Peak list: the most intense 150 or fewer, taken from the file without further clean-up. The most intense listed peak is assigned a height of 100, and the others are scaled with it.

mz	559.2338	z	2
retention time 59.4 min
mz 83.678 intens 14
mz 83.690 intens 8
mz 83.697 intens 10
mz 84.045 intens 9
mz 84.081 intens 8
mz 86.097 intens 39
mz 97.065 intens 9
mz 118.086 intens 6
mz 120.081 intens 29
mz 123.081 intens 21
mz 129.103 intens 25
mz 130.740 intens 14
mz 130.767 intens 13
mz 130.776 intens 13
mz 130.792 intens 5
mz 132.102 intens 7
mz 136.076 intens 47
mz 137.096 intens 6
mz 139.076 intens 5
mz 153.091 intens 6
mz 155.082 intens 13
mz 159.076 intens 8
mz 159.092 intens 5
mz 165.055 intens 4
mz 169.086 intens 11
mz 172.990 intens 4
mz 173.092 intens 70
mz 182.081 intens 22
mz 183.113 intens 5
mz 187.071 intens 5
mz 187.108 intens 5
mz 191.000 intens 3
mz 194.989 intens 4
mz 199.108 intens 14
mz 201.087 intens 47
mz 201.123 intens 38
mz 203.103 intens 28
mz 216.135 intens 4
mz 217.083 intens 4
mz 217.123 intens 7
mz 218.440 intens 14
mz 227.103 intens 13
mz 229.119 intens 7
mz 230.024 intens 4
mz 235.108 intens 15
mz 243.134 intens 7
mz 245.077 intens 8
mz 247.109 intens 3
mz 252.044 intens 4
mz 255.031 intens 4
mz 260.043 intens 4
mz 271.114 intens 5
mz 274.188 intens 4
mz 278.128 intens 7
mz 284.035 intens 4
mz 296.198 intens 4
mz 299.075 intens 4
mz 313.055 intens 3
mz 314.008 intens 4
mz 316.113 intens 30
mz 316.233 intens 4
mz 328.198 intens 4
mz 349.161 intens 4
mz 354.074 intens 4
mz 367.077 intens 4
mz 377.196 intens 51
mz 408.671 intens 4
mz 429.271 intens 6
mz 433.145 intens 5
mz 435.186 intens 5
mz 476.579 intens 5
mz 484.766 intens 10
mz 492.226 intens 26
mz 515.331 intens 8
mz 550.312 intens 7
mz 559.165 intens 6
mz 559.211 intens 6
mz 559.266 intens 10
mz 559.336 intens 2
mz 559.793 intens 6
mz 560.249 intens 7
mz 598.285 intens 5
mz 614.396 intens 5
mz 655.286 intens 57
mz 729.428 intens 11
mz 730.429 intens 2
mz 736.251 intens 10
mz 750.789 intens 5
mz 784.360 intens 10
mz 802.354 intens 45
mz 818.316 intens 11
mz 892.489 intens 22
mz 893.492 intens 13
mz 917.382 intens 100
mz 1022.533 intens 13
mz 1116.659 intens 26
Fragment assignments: {"118.086": "y1", "274.188": "y2", "377.196": "y3", "492.226": "y4", "655.286": "y5", "802.354": "y6", "917.382": "y7", "201.087": "b2", "316.113": "b3", "173.092": "a2", "217.083": "ED-CO internal", "245.077": "ED internal", "84.045": "imm(E-H2O)", "120.081": "imm(F)", "136.076": "imm(Y)"}
Leading candidate: AEDFYDCRV
Match probability: 0.99
Alternative assignments: none
Calculated monoisotopic mass: 1116.4546 Da; Precursor error: -1.4 ppm; Explained intensity: 42%; Bond coverage: 7 of 8; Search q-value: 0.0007; From protein: HLA class II histocompatibility antigen, DP alpha 1 chain (HLA-DPA1, P20036); Location: 188-196; Taxon: Homo sapiens; Measured neutral mass: 1116.453 Da; Residues the ladder does not order: A1-E2

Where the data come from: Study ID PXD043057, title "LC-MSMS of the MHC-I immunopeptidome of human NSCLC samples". Origin (species): Homo sapiens. Sample conditions: material: lung tumor tissue; clinical group: non-small cell lung carcinoma; extract: MHC class I immunoprecipitation (W6/32), eluted peptides. Data were acquired on peptides that had not been treated with a protease. Instrument = orbitrap.